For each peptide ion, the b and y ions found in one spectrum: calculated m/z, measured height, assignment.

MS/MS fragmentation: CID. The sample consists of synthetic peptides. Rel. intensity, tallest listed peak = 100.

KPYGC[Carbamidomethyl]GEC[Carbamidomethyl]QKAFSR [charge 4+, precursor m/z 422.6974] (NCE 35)
175.119 / 2 <y1>
195.113 / 1 <b3^2+>
203.455 / 1 <y5^3+>
205.113 / 1 <y3^2+>
223.624 / 1 <b4^2+>
226.155 / 12 <b2>
240.632 / 1 <y4^2+>
246.142 / 1 <y6^3+>
262.151 / 3 <y2>
299.485 / 3 <y7^3+>
303.639 / 16 <b5^2+>
304.679 / 3 <y5^2+>
332.150 / 4 <b6^2+>
342.499 / 2 <y8^3+>
361.506 / 13 <y9^3+>
368.709 / 5 <y6^2+>
389.218 / 9 <b3>
396.671 / 11 <b7^2+>
403.511 / 13 <b10^3+>
409.219 / 51 <y3>
414.850 / 13 <y10^3+>
427.190 / 1 <b11^3+>
433.857 / 7 <y11^3+>
446.240 / 6 <b4>
448.724 / 43 <y7^2+>
476.686 / 5 <b8^2+>
480.257 / 4 <y4>
505.224 / 3 <b13^3+>
513.245 / 15 <y8^2+>
520.562 / 4 <y13^3+>
541.756 / 100 <y9^2+>
604.763 / 8 <b10^2+>
606.270 / 7 <b5>
608.352 / 1 <y5>
621.771 / 4 <y10^2+>
640.282 / 3 <b11^2+>
650.282 / 1 <y11^2+>
663.292 / 2 <b6>
713.816 / 1 <b12^2+>
731.814 / 1 <y12^2+>
736.410 / 1 <y6>
792.334 / 1 <b7>
952.365 / 1 <b8>
1025.483 / 1 <y8>
1080.424 / 1 <b9>

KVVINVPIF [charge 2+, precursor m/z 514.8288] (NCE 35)
166.086 / 24 <y1>
228.171 / 2 <b2>
279.170 / 3 <y2>
327.221 / 10 <b6^2+>
327.239 / 10 <b3>
376.223 / 100 <y3>
432.289 / 18 <b8^2+>
440.323 / 16 <b4>
475.292 / 16 <y4>
554.366 / 13 <b5>
589.334 / 10 <y5>
653.434 / 84 <b6>
702.419 / 11 <y6>
750.487 / 4 <b7>
801.487 / 4 <y7>
863.571 / 87 <b8>
900.555 / 1 <y8>

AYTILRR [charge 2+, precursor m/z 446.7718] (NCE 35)
175.119 / 72 <y1>
235.108 / 27 <b2>
279.198 / 11 <y4^2+>
329.722 / 55 <y5^2+>
331.220 / 11 <y2>
336.155 / 29 <b3>
359.716 / 1 <b6^2+>
411.253 / 30 <y6^2+>
449.239 / 3 <b4>
557.388 / 17 <y4>
562.324 / 2 <b5>
658.436 / 34 <y5>
718.425 / 100 <b6>
821.499 / 1 <y6>

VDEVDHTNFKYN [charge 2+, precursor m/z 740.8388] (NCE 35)
215.103 / 1 <b2>
296.124 / 17 <y2>
344.145 / 9 <b3>
424.219 / 10 <y3>
443.214 / 4 <b4>
455.699 / 1 <b8^2+>
462.222 / 1 <y7^2+>
519.736 / 2 <y8^2+>
529.233 / 1 <b9^2+>
558.241 / 11 <b5>
569.270 / 7 <y9^2+>
571.287 / 9 <y4>
593.280 / 15 <b10^2+>
633.791 / 28 <y10^2+>
674.812 / 100 <b11^2+>
685.330 / 7 <y5>
691.305 / 5 <y11^2+>
695.299 / 18 <b6>
786.378 / 12 <y6>
796.347 / 11 <b7>
910.390 / 11 <b8>
923.437 / 18 <y7>
1038.464 / 15 <y8>
1057.458 / 35 <b9>
1137.532 / 2 <y9>
1185.553 / 40 <b10>

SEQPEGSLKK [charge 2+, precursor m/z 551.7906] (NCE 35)
217.082 / 8 <b2>
345.140 / 11 <b3>
379.724 / 1 <y7^2+>
388.292 / 3 <y3>
442.193 / 5 <b4>
443.753 / 12 <y8^2+>
475.324 / 6 <y4>
478.738 / 6 <b9^2+>
508.275 / 13 <y9^2+>
532.345 / 22 <y5>
628.257 / 13 <b6>
661.388 / 5 <y6>
715.289 / 9 <b7>
758.441 / 100 <y7>
828.373 / 9 <b8>
886.499 / 14 <y8>
956.468 / 5 <b9>

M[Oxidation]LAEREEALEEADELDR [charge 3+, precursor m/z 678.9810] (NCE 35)
261.127 / 5 <b2>
290.146 / 18 <y2>
309.157 / 1 <b5^2+>
324.153 / 1 <y5^2+>
332.164 / 4 <b3>
403.230 / 21 <y3>
424.193 / 3 <y7^2+>
438.200 / 5 <b7^2+>
461.206 / 2 <b4>
473.719 / 21 <b8^2+>
488.715 / 5 <y8^2+>
530.261 / 48 <b9^2+>
532.273 / 20 <y4>
545.257 / 9 <y9^2+>
580.775 / 12 <y10^2+>
594.782 / 94 <b10^2+>
617.308 / 2 <b5>
645.296 / 9 <y11^2+>
647.299 / 82 <y5>
659.303 / 100 <b11^2+>
694.822 / 48 <b12^2+>
709.818 / 1 <y12^2+>
718.337 / 55 <y6>
746.350 / 2 <b6>
752.335 / 26 <b13^2+>
787.868 / 4 <y13^2+>
816.857 / 39 <b14^2+>
847.379 / 57 <y7>
852.390 / 9 <y14^2+>
873.399 / 43 <b15^2+>
875.393 / 10 <b7>
887.908 / 38 <y15^2+>
930.912 / 20 <b16^2+>
944.450 / 1 <y16^2+>
946.430 / 30 <b8>
976.422 / 39 <y8>
1059.514 / 26 <b9>
1089.506 / 5 <y9>
1160.543 / 1 <y10>
1188.557 / 8 <b10>
1289.586 / 1 <y11>
1317.599 / 1 <b11>
1388.636 / 1 <b12>
1418.628 / 1 <y12>

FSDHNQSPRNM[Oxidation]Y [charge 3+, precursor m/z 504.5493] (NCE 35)
182.081 / 11 <y1>
235.108 / 3 <b2>
244.100 / 1 <b4^2+>
300.134 / 1 <y4^2+>
301.122 / 2 <b5^2+>
329.117 / 2 <y2>
348.660 / 17 <y5^2+>
350.135 / 1 <b3>
365.151 / 8 <b6^2+>
392.176 / 14 <y6^2+>
408.667 / 31 <b7^2+>
443.159 / 2 <y3>
456.206 / 1 <y7^2+>
457.194 / 2 <b8^2+>
487.194 / 9 <b4>
513.227 / 1 <y8^2+>
535.244 / 2 <b9^2+>
581.757 / 3 <y9^2+>
592.266 / 8 <b10^2+>
599.261 / 2 <y4>
601.237 / 2 <b5>
639.270 / 16 <y10^2+>
665.783 / 100 <b11^2+>
682.786 / 21 <y11^2+>
696.313 / 60 <y5>
729.295 / 3 <b6>
783.345 / 6 <y6>
816.327 / 5 <b7>
911.404 / 1 <y7>
1025.447 / 1 <y8>
1069.481 / 1 <b9>

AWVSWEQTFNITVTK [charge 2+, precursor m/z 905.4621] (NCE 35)
258.124 / 5 <b2>
347.229 / 15 <y3>
357.192 / 11 <b3>
444.224 / 11 <b4>
448.277 / 55 <y4>
462.263 / 1 <y8^2+>
526.293 / 1 <y9^2+>
561.361 / 10 <y5>
630.303 / 28 <b5>
675.404 / 29 <y6>
727.370 / 30 <y12^2+>
759.346 / 30 <b6>
776.904 / 30 <y13^2+>
822.472 / 47 <y7>
887.405 / 100 <b7>
923.520 / 46 <y8>
988.452 / 19 <b8>
1051.578 / 48 <y9>
1135.521 / 14 <b9>
1180.621 / 65 <y10>
1249.564 / 17 <b10>
1362.648 / 52 <b11>
1366.700 / 19 <y11>
1453.732 / 52 <y12>
1463.695 / 21 <b12>
1552.801 / 7 <y13>
1562.764 / 16 <b13>
1663.812 / 8 <b14>